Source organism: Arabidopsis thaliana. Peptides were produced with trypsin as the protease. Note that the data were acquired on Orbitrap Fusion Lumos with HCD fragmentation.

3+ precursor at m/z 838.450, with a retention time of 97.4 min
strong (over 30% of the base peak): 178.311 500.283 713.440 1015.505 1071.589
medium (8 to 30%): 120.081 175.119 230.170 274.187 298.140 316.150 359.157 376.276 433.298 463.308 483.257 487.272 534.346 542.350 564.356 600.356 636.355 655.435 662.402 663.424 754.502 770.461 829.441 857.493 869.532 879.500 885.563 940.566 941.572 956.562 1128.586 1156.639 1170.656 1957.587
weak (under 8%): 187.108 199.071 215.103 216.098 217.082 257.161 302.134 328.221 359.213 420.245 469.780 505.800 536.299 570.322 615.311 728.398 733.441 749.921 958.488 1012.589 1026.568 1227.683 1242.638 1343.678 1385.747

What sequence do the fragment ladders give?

Precursor at m/z 838.450 and 3+, hence neutral mass 2512.328 Da.

y-ion ladder, read starting at the C-terminus, from H2O plus a proton (19.018):
y1 175.119: +156.101 = R
y2 274.187: +99.068 = V
y4 500.283: +226.096 = a gap consistent with E + P
y5 615.311: +115.028 = D
y6 728.398: +113.087 = L/I
y7 829.441: +101.043 = T
y8 958.488: +129.047 = E
y9 1015.505: +57.017 = G
y10 1128.586: +113.081 = L/I
y11 1242.638: +114.052 = N
y12 1343.678: +101.040 = T
Spacing between the final y ion and MH+: 1169.66 = a gap that this step does not resolve

b series, reading in from the N-terminus, initial value a proton (1.007):
b1 359.213: +358.206 = E with the terminal +229.16
b2 487.272: +128.059 = Q
b3 600.356: +113.084 = L/I
b4 713.440: +113.084 = L/I
b5 770.461: +57.021 = G
b6 857.493: +87.032 = S
b7 956.562: +99.069 = V
b8 1071.589: +115.027 = D
b9 1170.656: +99.067 = V
b11 1385.747: +215.091 = a gap consistent with N + T, or Q + S

What the steps support is [+229.1629]-EQLLGSVDVTNLGETLD<gap 226.096>VR; they leave the rest open. Mass does not tell L from I, so L stands for either.

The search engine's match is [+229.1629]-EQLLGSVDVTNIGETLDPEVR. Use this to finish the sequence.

226.096 = PE (calculated 226.095)
Whole peptide: calculated 2512.322 Da, measured 2512.328.

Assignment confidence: 0.99
Annotation:
ion	m/z
y1+	175.119
SV internal	187.108
VD internal	215.103
TN internal	216.098
tag ion	230.170
y2-NH3+	257.161
y2+	274.187
DVT-H2O internal	298.140
SVD internal	302.134
DVT internal	316.150
GSVD internal	359.157
b1+	359.213
y4-NH3+	483.257
b2+	487.272
y4+	500.283
b3+	600.356
y5+	615.311
b4+	713.440
y6+	728.398
b5+	770.461
y7+	829.441
b6+	857.493
b7+	956.562
y8+	958.488
y9+	1015.505
b8+	1071.589
y10+	1128.586
b9+	1170.656
y11+	1242.638
y12+	1343.678
b11+	1385.747